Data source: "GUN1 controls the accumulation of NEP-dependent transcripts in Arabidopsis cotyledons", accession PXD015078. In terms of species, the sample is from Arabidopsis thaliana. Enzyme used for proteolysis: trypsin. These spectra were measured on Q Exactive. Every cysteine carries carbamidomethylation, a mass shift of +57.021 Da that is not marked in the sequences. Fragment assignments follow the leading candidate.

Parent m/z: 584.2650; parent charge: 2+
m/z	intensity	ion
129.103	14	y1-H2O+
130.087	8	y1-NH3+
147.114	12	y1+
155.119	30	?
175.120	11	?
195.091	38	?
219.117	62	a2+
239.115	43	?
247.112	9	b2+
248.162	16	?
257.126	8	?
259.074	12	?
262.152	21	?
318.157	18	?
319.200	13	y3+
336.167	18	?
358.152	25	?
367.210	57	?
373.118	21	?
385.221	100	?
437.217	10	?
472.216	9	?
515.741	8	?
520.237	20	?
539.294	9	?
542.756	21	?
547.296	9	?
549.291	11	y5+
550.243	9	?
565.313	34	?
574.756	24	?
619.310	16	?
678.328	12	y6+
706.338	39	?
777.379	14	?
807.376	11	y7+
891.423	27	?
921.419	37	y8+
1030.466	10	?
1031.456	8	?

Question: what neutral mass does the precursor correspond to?
First m/z − 1.00728, then × 2: 1166.515 Da.

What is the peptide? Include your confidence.
M[Oxidation]VNEETETAK
How sure: confident

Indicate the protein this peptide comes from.
Magnesium-chelatase subunit ChlD, chloroplastic (CHLD, Q9SJE1), residues 315 to 324; number of other genes with the same peptide: 2.

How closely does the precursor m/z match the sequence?
The calculated m/z comes out at 584.2635, for an error of +2.5 ppm.

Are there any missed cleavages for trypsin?
Missed cleavages: none.